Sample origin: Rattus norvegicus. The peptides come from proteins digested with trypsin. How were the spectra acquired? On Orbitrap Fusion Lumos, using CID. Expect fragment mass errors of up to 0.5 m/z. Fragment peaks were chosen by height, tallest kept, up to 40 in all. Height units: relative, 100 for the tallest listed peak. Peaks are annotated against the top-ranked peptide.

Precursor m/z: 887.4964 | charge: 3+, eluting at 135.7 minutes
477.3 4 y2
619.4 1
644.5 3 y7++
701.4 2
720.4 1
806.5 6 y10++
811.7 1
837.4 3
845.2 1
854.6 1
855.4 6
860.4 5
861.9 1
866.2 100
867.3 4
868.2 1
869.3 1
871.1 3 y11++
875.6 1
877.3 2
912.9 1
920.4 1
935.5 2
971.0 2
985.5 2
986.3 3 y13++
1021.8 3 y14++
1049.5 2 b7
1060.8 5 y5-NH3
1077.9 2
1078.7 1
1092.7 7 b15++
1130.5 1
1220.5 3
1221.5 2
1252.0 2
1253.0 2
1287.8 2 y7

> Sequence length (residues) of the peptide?
Residues: 17.

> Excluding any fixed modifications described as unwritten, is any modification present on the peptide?
Yes, modified as follows: a TMT 6/10/11-plex tag on the N-terminus, oxidation on M1, a TMT 6/10/11-plex tag on K13 and a TMT 6/10/11-plex tag on K17.

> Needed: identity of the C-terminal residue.
The residue is lysine (K).

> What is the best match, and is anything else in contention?
[TMT6plex]-M[Oxidation]EIATEEPLNPIK[TMT6plex]QDTK[TMT6plex] [near certain]

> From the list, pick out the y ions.
y2, y7, y10, y11, y13 and y14.